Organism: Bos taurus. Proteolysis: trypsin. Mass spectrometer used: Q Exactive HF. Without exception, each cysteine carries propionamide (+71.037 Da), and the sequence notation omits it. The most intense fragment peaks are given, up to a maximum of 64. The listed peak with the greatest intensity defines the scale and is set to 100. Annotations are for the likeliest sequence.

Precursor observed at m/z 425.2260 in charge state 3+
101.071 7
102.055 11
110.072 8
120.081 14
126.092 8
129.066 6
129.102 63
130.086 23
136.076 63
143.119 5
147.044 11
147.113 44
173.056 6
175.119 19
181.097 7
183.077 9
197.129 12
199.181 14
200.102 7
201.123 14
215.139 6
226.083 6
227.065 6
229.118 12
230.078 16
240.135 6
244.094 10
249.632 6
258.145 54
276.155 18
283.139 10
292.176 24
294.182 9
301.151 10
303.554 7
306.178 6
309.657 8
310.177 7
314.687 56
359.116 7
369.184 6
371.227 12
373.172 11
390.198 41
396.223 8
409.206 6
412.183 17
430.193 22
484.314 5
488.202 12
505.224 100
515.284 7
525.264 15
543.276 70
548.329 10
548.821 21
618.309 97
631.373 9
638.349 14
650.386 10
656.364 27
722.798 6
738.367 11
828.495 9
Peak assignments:
| m/z | ion |
|---|---|
| 147.113 | y1 +K |
| 276.155 | y2 +E |
| 390.198 | y3 +N |
| 505.224 | y4 +D |
| 618.309 | y5 +I |
| 309.657 | y5^2 |
| 173.056 | b2 +GD |
| 301.151 | b3 +K |
| 430.193 | b4 +E |
| 543.276 | b5 +L |
| 656.364 | b6 +L |
| 129.102 | y1-H2O |
| 130.086 | y1-NH3 |
| 258.145 | y2-H2O |
| 373.172 | y3-NH3 |
| 488.202 | y4-NH3 |
| 283.139 | b3-H2O |
| 412.183 | b4-H2O |
| 525.264 | b5-H2O |
| 638.349 | b6-H2O |
| 515.284 | a5 |
| 201.123 | int ID-CO |
| 226.083 | int NE-H2O |
| 229.118 | int ID |
| 230.078 | int DN |
| 244.094 | int NE |
| 371.227 | int KEL |
| 484.314 | int KELL |
| 102.055 | E immonium |
Suggested sequence: GDKELLIDNEK
P(correct): 99%
Matched intensity: 64%
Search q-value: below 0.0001
Source protein: Fibrinogen alpha chain (FGA, P02672)
Organism: Bos taurus
Neutral mass: 1272.656 Da